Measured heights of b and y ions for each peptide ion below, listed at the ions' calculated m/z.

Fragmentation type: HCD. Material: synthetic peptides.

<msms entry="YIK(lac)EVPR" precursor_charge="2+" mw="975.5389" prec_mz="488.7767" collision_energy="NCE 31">
<mz>175.119 272.172 277.155 350.703 371.240 407.245 477.271 500.283 606.313 700.399 705.382 813.483</mz>
<rel_int>6.1 18.4 9.6 18.7 15.1 13.4 7.0 38.5 1.9 100.0 0.4 12.5</rel_int>
<ann>"y1" "y2" "b2" "y5++" "y3" "y6++" "b3" "y4" "b4" "y5" "b5" "y6"</ann>
</msms>

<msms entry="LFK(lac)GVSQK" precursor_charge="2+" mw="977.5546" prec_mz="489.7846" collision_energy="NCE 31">
<mz>147.113 261.160 275.171 359.708 362.203 433.243 461.272 461.276 518.293 518.297 617.366 718.409 865.478</mz>
<rel_int>42.7 30.8 12.1 4.4 55.1 24.3 25.3 25.3 90.4 90.4 4.9 100.0 43.7</rel_int>
<ann>"y1" "b2" "y2" "y6++" "y3" "y7++" "y4" "b3" "y5" "b4" "b5" "y6" "y7"</ann>
</msms>

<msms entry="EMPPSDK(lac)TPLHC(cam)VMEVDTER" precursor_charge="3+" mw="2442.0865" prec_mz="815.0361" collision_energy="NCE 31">
<mz>175.119 261.090 405.209 520.236 569.747 619.305 653.311 748.347 793.869 857.371 879.388 951.440 978.456 1138.487</mz>
<rel_int>82.5 61.4 68.9 42.1 7.0 23.4 25.0 33.4 11.2 0.9 100.0 2.4 55.9 4.2</rel_int>
<ann>"y1" "b2" "y3" "y4" "y9++" "y5" "b11++" "y6" "y13++" "b7" "y7" "y15++" "y8" "y9"</ann>
</msms>

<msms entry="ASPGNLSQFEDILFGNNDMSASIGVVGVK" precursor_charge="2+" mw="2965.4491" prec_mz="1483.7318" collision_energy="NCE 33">
<mz>147.113 303.203 402.271 501.340 540.278 558.361 671.445 758.477 829.514 916.546 1447.721 1707.873</mz>
<rel_int>28.1 71.0 54.3 17.3 18.0 100.0 32.5 43.4 32.2 30.9 29.8 19.1</rel_int>
<ann>"y1" "y3" "y4" "y5" "b6" "y6" "y7" "y8" "y9" "y10" "y15" "y17"</ann>
</msms>

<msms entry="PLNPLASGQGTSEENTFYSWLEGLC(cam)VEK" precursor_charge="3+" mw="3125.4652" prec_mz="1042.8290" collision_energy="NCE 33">
<mz>147.113 211.144 276.155 325.187 353.184 375.224 422.240 535.254 535.324 606.361 648.339 693.393 705.360 750.414 816.392 834.403 878.473 935.495 947.487 1036.542 1123.574 1133.566 1220.598 1252.617 1381.659 1383.661 1495.702 1530.730 1631.777 1743.818</mz>
<rel_int>14.9 42.4 21.3 100.0 5.7 20.3 14.7 72.6 26.4 44.9 9.9 15.2 75.7 3.5 14.2 69.8 14.5 4.6 66.4 11.6 2.7 32.4 63.6 6.8 5.4 44.9 5.0 14.0 5.3 3.5</rel_int>
<ann>"y1" "b2" "y2" "b3" "y6++" "y3" "b4" "y4" "b5" "b6" "y5" "b7" "y6" "b8" "y13++" "y7" "b9" "b10" "y8" "b11" "b12" "y9" "y10" "b13" "b14" "y11" "b15" "y12" "y13" "b17"</ann>
</msms>

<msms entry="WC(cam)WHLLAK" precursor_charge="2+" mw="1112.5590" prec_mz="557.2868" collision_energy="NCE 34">
<mz>147.113 218.150 331.234 335.631 347.117 444.318 464.247 533.197 581.377 670.255 767.456 783.340 896.424 927.487 967.461</mz>
<rel_int>97.9 71.3 42.3 4.9 45.3 45.4 18.5 5.6 42.4 17.8 100.0 16.5 14.1 72.2 7.9</rel_int>
<ann>"y1" "y2" "y3" "b4++" "b2" "y4" "y7++" "b3" "y5" "b4" "y6" "b5" "b6" "y7" "b7"</ann>
</msms>

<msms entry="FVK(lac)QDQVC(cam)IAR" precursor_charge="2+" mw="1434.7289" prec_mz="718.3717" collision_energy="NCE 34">
<mz>175.119 246.156 247.144 359.240 447.260 575.319 690.346 917.473</mz>
<rel_int>100.0 68.9 42.3 38.2 89.4 4.8 4.1 5.2</rel_int>
<ann>"y1" "y2" "b2" "y3" "b3" "b4" "b5" "b7"</ann>
</msms>

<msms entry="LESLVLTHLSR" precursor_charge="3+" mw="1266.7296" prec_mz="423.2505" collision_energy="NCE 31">
<mz>175.119 243.134 256.651 262.151 307.174 330.166 363.716 375.235 413.251 469.793 512.294 513.309 577.830 613.342 726.426 825.494 938.578</mz>
<rel_int>42.3 59.3 4.4 21.6 34.4 12.0 23.1 16.7 46.7 18.5 42.2 36.1 5.9 94.2 100.0 41.6 2.2</rel_int>
<ann>"y1" "b2" "y4++" "y2" "y5++" "b3" "y6++" "y3" "y7++" "y8++" "y4" "y9++" "y10++" "y5" "y6" "y7" "y8"</ann>
</msms>

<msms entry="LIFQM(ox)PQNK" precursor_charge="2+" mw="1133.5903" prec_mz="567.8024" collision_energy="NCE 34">
<mz>147.113 227.175 261.156 317.155 374.244 381.184 389.214 454.718 486.267 502.302 633.302 649.338 761.361 908.429 1021.514</mz>
<rel_int>14.5 42.7 17.5 1.9 2.6 5.4 6.4 7.3 100.0 3.3 41.6 3.4 19.9 67.2 5.8</rel_int>
<ann>"y1" "b2" "y2" "y5++" "b3" "y6++" "y3" "y7++" "y4" "b4" "y5" "b5" "y6" "y7" "y8"</ann>
</msms>

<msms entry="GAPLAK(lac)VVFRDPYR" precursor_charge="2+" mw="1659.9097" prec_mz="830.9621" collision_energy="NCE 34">
<mz>129.066 175.119 226.119 338.182 410.240 435.235 550.262 610.356 662.375 709.424 766.933 952.500 1111.662 1226.689 1486.805</mz>
<rel_int>1.8 31.4 6.4 2.3 4.4 100.0 2.5 4.7 3.8 3.5 3.3 3.5 2.5 89.1 2.2</rel_int>
<ann>"b2" "y1" "b3" "y2" "b5" "y3" "y4" "b6" "b12++" "b7" "y12++" "y7" "b10" "b11" "b13"</ann>
</msms>

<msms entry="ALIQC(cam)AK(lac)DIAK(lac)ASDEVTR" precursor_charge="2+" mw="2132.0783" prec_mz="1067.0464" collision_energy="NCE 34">
<mz>175.119 185.128 276.167 298.213 375.235 504.278 706.337 777.374 977.490 1048.527 1161.611 1276.638 1476.754 1547.791</mz>
<rel_int>59.8 46.4 25.3 24.1 18.8 54.1 38.2 92.0 40.0 100.0 24.4 49.1 26.9 17.5</rel_int>
<ann>"y1" "b2" "y2" "b3" "y3" "y4" "y6" "y7" "y8" "y9" "y10" "y11" "y12" "y13"</ann>
</msms>